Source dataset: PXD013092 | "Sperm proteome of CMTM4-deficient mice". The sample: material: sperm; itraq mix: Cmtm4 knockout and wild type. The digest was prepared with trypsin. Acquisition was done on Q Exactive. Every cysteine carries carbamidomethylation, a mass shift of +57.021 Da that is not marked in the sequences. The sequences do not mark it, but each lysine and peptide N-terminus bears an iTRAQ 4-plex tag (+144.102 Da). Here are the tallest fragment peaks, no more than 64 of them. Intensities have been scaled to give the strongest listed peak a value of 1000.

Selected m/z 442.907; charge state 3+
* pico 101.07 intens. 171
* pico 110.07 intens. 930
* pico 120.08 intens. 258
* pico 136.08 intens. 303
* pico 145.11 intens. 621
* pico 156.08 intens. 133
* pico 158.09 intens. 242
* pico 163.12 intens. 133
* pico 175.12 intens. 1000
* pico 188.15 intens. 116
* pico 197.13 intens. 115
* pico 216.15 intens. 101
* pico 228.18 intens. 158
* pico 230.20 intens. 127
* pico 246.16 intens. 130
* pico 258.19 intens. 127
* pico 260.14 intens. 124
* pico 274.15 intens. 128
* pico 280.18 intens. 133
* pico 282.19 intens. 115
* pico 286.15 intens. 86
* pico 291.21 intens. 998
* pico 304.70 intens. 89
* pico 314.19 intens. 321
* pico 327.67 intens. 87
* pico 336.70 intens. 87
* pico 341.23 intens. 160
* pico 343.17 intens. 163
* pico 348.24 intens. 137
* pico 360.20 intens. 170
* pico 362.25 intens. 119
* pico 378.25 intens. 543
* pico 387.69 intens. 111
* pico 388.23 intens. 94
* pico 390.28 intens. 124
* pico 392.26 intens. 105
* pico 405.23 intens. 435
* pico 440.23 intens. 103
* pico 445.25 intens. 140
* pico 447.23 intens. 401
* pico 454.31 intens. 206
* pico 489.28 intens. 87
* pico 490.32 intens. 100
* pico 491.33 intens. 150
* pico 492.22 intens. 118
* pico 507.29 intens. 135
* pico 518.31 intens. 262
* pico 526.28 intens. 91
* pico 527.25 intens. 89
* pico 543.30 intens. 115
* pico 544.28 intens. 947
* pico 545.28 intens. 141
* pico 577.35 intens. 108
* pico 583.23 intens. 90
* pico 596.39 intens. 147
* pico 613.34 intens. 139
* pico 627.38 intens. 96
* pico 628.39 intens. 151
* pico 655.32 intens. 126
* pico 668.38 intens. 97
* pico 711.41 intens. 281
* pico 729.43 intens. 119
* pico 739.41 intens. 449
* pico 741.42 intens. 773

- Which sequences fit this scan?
  IM(ox)IHQPSGGAR
Estimated probability: 0.99

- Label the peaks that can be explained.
  101.07 (imm Q), 110.07 (imm H), 145.11 (whole tag), 158.09 (y1-NH3), 175.12 (y1), 230.20 (a1), 246.16 (y2), 258.19 (b1), 286.15 (y3-NH3), 327.67 (y7-H2O++), 341.23 (b2-CH4SO), 343.17 (y4-NH3), 360.20 (y4), 405.23 (b2), 447.23 (y5), 454.31 (b3-CH4SO), 490.32 (a3), 518.31 (b3), 526.28 (y6-H2O), 527.25 (y6-NH3), 544.28 (y6), 655.32 (y7-NH3)

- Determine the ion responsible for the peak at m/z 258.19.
  Peak m/z 258.19 -> b1: the first residue (I), charge 1+.

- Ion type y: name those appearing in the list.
  y1, y2, y4, y5 and y6.

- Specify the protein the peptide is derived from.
  ATP-dependent Clp protease proteolytic subunit, mitochondrial (Clpp, O88696), residues 171 to 181.

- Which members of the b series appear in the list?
  b1, b2 and b3.